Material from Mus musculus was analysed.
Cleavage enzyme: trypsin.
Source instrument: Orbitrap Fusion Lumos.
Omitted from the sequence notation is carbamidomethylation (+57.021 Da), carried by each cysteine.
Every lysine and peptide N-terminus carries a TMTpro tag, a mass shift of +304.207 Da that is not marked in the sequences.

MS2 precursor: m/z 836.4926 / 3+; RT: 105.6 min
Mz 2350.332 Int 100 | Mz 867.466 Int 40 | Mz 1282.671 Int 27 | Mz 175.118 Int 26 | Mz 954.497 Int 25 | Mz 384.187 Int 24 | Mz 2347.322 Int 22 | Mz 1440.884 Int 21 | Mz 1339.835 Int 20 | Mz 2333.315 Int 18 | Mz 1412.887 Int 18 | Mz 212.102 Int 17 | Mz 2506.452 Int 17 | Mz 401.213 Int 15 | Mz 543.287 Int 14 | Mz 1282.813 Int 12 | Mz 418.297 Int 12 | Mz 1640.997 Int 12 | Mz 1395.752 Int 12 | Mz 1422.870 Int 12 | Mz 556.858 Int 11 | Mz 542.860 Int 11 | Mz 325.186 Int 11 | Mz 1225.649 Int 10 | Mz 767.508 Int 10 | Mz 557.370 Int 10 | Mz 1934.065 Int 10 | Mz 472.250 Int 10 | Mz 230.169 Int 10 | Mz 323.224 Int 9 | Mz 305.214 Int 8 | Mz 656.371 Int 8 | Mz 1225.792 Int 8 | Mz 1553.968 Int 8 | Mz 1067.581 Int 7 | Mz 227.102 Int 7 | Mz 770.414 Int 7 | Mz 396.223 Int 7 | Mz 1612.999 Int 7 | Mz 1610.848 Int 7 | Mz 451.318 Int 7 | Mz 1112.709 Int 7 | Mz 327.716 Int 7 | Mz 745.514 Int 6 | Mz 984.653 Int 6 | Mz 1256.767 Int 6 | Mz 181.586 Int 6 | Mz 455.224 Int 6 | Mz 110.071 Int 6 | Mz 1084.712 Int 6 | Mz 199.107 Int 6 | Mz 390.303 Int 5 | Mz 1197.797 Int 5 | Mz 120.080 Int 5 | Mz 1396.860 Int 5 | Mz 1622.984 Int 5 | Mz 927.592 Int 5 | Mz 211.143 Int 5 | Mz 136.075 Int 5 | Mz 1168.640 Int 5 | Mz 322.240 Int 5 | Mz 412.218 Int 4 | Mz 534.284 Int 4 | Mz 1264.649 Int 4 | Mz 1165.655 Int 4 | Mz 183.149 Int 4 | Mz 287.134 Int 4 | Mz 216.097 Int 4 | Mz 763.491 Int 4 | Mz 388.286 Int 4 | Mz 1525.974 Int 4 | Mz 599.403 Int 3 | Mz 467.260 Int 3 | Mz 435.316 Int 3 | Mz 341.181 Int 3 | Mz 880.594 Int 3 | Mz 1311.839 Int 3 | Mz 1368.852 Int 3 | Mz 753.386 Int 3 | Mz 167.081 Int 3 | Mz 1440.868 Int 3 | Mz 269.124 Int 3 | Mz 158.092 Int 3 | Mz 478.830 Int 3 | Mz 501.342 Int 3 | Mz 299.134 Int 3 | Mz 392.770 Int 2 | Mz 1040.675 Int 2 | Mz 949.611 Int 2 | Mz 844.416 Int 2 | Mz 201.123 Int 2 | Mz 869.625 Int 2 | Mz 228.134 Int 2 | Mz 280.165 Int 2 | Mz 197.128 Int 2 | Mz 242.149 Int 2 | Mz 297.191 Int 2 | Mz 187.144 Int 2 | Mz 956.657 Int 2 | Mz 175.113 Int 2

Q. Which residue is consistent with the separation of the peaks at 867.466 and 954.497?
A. A difference of 87.031 is observed; it matches serine (S), residue mass 87.032.

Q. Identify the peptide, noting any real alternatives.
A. LRPLLSQLGGTLSPNLAAPER - very high, 99%

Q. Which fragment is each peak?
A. y1-NH3 = 158.092, y1 = 175.118, internal-PL-CO = 183.149, internal-PE-CO = 199.107, internal-LS = 201.123, internal-PL = 211.143, internal-PN = 212.102, internal-SQ = 216.097, internal-PE = 227.102, internal-NL = 228.134, internal-QL = 242.149, y2-NH3 = 287.134, internal-SPN = 299.134, intact tag = 305.214, internal-PNL = 325.186, b3-NH3 2+ = 327.716, y3-NH3 = 384.187, a1 = 390.303, b4 2+ = 392.770, internal-PNLA = 396.223, y3 = 401.213, internal-LSPN = 412.218, b1 = 418.297, y4-NH3 = 455.224, internal-PNLAA = 467.260, y4 = 472.250, y5 = 543.287, b7 2+ = 556.858, b2-NH3 = 557.370, y6 = 656.371, y7-NH3 = 753.386, b4-NH3 = 767.508, y7 = 770.414, y8 = 867.466, b5-NH3 = 880.594, y9 = 954.497, a6 = 956.657, b6 = 984.653, y10 = 1067.581, a7 = 1084.712, b7 = 1112.709, a8 = 1197.797, y12 = 1225.649, b8 = 1225.792, y13-H2O = 1264.649, y13 = 1282.671, b9 = 1282.813, a10 = 1311.839, b10 = 1339.835, y14 = 1395.752, a11 = 1412.887, b11-H2O = 1422.870, b11 = 1440.884, a12 = 1525.974, b12 = 1553.968, y16 = 1610.848, a13 = 1612.999, b13-H2O = 1622.984, b13 = 1640.997, y19 = 1934.065